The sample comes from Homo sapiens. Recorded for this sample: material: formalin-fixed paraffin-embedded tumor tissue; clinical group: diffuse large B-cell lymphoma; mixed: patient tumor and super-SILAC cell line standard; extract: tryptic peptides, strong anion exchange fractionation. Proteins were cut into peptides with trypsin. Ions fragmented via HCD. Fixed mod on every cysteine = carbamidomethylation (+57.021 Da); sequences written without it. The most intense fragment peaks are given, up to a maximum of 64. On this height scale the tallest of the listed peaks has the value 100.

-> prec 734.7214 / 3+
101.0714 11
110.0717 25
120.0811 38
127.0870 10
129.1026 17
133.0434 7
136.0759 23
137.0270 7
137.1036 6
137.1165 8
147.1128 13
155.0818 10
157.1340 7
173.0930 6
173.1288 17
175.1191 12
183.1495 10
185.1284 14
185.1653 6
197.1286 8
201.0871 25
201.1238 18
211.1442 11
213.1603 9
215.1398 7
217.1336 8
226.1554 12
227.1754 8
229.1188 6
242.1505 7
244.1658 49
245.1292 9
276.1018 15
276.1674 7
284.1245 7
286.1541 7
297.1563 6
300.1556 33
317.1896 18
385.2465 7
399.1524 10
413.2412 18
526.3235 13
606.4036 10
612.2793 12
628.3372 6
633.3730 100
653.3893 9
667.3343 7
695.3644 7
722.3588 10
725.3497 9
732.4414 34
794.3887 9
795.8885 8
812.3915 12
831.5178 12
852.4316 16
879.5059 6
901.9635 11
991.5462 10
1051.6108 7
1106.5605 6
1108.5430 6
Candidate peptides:
* AEVLISTVGPEDCVVPFLTR	99%
Fragment matches:
y5 633.3730
immonium F 120.0811
y6 732.4414
b3 300.1556
b2 201.0871
y5++ 317.1896
b4 413.2412
b5 526.3235
y1 175.1191
y7 831.5178
y8 991.5462
internal GPED 399.1524
internal GPE 284.1245
immonium C(cam) 133.0434
y2 276.1674
a4 385.2465
a2 173.0930
y9 1106.5605